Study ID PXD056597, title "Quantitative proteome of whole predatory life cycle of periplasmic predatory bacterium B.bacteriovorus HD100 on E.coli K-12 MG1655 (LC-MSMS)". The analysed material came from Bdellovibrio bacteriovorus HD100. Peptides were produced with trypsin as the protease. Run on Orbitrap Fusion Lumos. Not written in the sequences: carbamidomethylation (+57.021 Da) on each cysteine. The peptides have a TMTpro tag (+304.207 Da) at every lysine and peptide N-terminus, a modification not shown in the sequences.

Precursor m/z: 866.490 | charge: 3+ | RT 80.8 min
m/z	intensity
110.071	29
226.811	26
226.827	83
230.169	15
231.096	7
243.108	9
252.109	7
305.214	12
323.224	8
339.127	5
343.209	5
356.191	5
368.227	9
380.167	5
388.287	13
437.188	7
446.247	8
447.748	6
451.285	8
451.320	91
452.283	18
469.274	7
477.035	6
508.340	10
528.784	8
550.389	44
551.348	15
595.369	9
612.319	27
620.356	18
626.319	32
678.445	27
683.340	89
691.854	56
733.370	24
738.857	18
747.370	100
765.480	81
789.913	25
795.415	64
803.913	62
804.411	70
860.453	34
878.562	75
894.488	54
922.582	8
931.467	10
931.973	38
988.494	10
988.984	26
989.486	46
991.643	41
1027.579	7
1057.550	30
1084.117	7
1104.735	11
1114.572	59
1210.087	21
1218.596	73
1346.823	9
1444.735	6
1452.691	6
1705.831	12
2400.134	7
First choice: FVEDVYGHNQLILSQVK [99%]
PTMs: only the fixed ones; Elemental formula: C107[13C]14H191N25[15N]4O33; Monoisotopic mass: 2596.4510 Da; Intensity explained: 63%
Annotated peaks: imm H (110.071), internal NQ (243.108), internal HN (252.109), whole tag (305.214), internal NQL (356.191), internal HNQ (380.167), internal GHNQ (437.188), y1 (451.320), b1 (452.283), internal NQLI (469.274), y2 (550.389), b2 (551.348), b8 2+ (626.319), y3 (678.445), b9 2+ (683.340), b10-NH3 2+ (738.857), b10 2+ (747.370), y4 (765.480), b4 (795.415), b11 2+ (803.913), b11 2+ isotope (804.411), b12 2+ (860.453), y5 (878.562), b5 (894.488), y6 (991.643), b6 (1057.550), y7 (1104.735), b7 (1114.572), y9 (1346.823)